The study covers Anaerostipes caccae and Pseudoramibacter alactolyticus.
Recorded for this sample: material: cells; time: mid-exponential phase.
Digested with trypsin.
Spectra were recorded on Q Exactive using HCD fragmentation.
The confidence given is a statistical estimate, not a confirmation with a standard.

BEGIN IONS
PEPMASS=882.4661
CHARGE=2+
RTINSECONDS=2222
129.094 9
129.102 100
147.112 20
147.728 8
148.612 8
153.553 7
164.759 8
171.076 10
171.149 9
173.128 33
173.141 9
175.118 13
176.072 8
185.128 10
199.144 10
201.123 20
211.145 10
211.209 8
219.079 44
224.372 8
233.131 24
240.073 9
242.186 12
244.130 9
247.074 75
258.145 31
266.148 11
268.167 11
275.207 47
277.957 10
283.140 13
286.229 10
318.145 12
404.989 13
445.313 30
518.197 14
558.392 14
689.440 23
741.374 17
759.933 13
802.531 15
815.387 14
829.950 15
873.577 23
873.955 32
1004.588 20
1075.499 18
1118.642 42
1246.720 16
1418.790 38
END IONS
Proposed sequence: DMVGDKNMALMLGIKK, 0.99
Elemental formula: C75H134N20O22S3 | Precursor mass error: +1.9 ppm | Intensity explained: 60% | Bond coverage: 11 of 15 | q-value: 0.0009 | Protein: Putative glycolate oxidase, subunit GlcD (HMP0721_1530, E6MHP5) | Location: 443-458 | Species: Pseudoramibacter alactolyticus | Measured neutral mass: 1762.918 Da
Peak annotations: 147.112: y1; 275.207: y2; 445.313: y4; 558.392: y5; 689.440: y6; 802.531: y7; 1004.588: y9; 1118.642: y10; 1246.720: y11; 1418.790: y13; 247.074: b2; 518.197: b5; 1075.499: b10; 129.102: y1-H2O; 219.079: a2; 318.145: a3; 873.955: parent-NH3++; 185.128: internal-AL; 242.186: internal-IK; 244.130: internal-DK